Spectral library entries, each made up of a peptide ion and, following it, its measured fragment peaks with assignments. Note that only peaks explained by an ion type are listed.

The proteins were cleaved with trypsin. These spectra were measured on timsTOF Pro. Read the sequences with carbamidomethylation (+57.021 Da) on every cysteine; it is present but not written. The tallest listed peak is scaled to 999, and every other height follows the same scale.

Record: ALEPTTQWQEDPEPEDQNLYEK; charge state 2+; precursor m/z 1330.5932
276.151	689	y2
512.266	511	b5
613.309	906	b6
794.409	627	y6
927.441	999	b8
1038.478	457	y8
1055.506	689	b9
1174.014	643	y19^2+
1238.535	527	y20^2+
1361.626	395	y11
1476.655	77	y12
1525.645	318	b13
Match probability: 99%